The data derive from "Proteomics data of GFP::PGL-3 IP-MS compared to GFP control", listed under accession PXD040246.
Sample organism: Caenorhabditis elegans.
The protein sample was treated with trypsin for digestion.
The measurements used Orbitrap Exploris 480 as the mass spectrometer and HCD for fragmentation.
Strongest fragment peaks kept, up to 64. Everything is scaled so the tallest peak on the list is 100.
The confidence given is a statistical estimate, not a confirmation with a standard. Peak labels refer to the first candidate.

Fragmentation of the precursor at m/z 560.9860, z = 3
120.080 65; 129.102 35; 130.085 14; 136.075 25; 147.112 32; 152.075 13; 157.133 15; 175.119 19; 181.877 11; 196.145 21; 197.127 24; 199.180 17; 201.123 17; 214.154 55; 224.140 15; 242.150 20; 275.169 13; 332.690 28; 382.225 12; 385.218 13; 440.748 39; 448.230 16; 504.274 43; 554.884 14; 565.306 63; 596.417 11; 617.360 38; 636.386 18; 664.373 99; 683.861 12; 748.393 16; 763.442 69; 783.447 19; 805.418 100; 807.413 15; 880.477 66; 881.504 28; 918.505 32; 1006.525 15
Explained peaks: 147.112 -> y1 +K | 275.169 -> y2 +Q | 504.274 -> y4 +TQ | 617.360 -> y5 +L | 748.393 -> y6 +M | 805.418 -> y7 +G | 918.505 -> y8 +L | 565.306 -> b5 | 664.373 -> b6 +V | 332.690 -> b6^2 | 763.442 -> b7 +V | 382.225 -> b7^2 | 129.102 -> y1-H2O | 130.085 -> y1-NH3 | 385.218 -> y3-H2O | 448.230 -> b4-H2O | 214.154 -> internal LQ-CO | 242.150 -> internal LQ
Leading candidate: HLQSVVVLGMLTQQK
Conf.: near certain
PTMs: none | Chemical formula: C74H129N21O21S | Mass error: -1.8 ppm | Explained intensity: 59% | Cleavages seen: 9 of 14 | Organism: Caenorhabditis elegans | Order not shown by the fragments: H1-V5, T12-Q13